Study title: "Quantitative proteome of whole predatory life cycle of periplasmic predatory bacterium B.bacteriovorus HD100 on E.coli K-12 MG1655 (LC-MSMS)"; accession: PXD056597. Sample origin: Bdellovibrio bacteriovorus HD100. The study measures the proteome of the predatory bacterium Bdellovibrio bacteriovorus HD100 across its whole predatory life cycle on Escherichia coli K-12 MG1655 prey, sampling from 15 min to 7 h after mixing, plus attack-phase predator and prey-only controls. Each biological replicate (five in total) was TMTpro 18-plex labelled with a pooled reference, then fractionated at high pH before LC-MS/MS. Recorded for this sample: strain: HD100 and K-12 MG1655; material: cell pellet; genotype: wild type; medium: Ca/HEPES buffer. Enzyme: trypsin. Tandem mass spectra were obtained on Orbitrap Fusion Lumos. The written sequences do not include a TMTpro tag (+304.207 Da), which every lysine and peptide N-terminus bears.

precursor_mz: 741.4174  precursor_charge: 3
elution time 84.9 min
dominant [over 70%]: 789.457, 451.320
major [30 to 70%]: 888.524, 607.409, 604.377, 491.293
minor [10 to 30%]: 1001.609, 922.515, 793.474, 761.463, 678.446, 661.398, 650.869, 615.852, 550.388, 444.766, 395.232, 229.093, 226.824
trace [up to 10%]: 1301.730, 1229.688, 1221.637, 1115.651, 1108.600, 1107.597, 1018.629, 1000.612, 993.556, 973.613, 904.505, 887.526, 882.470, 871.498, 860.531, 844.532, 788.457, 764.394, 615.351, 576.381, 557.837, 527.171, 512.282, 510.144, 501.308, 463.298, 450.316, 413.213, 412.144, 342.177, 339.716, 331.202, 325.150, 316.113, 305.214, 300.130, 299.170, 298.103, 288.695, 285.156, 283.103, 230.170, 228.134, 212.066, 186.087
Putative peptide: WIGQVLNNAEDAGVK
Confidence: 99%
Next best: none
PTMs: only the fixed ones
Chemical formula: C87[13C]14H162N22[15N]4O29
Precursor error: -2.2 ppm
Bonds covered: 14 of 14
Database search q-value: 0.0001
Taxon: Bdellovibrio bacteriovorus
Neutral mass: 2221.230 Da
Residues the ladder does not order: none
Fragment annotation: 186.087 (internal GQ) | 228.134 (internal QV) | 229.093 (internal NN) | 285.156 (internal GQV) | 298.103 (internal AED-H2O) | 299.170 (internal IGQ) | 300.130 (internal NNA) | 305.214 (tag ion) | 316.113 (internal AED) | 342.177 (internal LNN) | 413.213 (internal LNNA) | 451.320 (y1) | 463.298 (a1) | 491.293 (b1) | 550.388 (y2) | 576.381 (a2) | 604.377 (b2) | 607.409 (y3) | 661.398 (b3) | 678.446 (y4) | 761.463 (a4) | 789.457 (b4) | 793.474 (y5) | 860.531 (a5) | 871.498 (b5-NH3) | 888.524 (b5) | 904.505 (y6-H2O) | 922.515 (y6) | 973.613 (a6) | 993.556 (y7) | 1001.609 (b6) | 1107.597 (y8) | 1115.651 (b7) | 1221.637 (y9) | 1229.688 (b8)